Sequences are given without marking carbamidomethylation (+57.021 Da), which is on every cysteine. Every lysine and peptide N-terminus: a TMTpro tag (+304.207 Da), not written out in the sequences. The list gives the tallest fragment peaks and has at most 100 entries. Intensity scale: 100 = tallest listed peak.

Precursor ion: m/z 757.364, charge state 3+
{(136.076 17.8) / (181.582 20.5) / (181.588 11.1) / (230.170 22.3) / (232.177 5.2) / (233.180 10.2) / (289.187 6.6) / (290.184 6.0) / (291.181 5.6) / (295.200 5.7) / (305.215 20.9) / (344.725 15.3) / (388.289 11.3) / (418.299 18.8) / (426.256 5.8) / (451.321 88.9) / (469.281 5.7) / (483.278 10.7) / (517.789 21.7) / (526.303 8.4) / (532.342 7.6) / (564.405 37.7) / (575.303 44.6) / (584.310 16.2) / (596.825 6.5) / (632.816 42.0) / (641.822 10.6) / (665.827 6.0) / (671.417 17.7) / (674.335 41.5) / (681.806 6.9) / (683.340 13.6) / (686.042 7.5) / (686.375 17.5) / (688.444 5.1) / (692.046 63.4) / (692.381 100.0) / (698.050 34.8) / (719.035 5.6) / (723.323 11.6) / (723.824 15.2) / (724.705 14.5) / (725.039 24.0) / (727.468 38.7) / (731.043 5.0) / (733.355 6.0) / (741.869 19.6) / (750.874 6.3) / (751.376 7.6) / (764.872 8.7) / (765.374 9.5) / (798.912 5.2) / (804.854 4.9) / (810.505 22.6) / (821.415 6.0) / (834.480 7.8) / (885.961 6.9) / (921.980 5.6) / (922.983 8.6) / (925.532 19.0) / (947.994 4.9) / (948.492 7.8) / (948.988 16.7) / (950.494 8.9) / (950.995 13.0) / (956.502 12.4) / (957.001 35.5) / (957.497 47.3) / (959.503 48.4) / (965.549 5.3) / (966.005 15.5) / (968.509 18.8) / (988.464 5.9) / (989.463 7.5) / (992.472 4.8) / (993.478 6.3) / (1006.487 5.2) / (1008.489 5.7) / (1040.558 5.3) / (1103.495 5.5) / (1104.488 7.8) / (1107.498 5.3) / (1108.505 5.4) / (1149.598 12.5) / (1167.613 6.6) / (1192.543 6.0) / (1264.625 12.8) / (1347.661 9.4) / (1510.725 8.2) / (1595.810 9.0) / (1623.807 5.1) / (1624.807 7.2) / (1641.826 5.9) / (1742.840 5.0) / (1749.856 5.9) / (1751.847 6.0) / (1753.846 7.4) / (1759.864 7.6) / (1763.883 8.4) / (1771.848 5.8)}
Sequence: INRYNS[Phospho]DDT[Phospho]YIK
Conf.: very high, 99%
Modifications: phosphorylation on S6 and phosphorylation on T9
Elemental formula: C81[13C]14H152N20[15N]4O35P2
Matched intensity: 38%
From protein: Ubiquitin carboxyl-terminal hydrolase 1, putative (PF3D7_0104300, Q8I296)
Protein positions: 1667-1678
Protein's organism: Plasmodium falciparum
Precursor neutral mass: 2269.070 Da
Peak assignments: 136.076 Y immonium, 305.215 cleaved tag, 344.725 b3++, 418.299 b1, 426.256 b4++, 451.321 y1, 483.278 b5++, 517.789 b6-H3PO4++, 532.342 b2, 564.405 y2, 575.303 b7-H3PO4++, 632.816 b8-H3PO4++, 671.417 b3-NH3, 681.806 b8++, 688.444 b3, 723.323 b9-H3PO4++, 723.824 b9-H3PO4++ iso1, 724.705 prec-H3PO4+++, 725.039 prec-H3PO4+++ iso1, 727.468 y3, 804.854 b10-H3PO4++, 810.505 y4-H3PO4, 834.480 b4-NH3, 925.532 y5-H3PO4, 965.549 b5, 1006.487 y5-NH3, 1040.558 y6-H3PO4, 1149.598 b7-H3PO4, 1264.625 b8-H3PO4

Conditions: The sample was taken from Plasmodium falciparum 3D7. Sample details: strain: 3D7; material: schizonts; treatment: compound 2 for 2 h then washout for 15 min; extract: phosphopeptides (SMOAC TiO2 and Fe-NTA), high pH reversed-phase fraction; tmt mix: PKG-GFP control, pkg T695A and pkg T695E lines (rapamycin treated), 3 biological x 2 technical replicates; fraction: 4. Protein cleavage by trypsin. Acquired on Orbitrap Eclipse with HCD.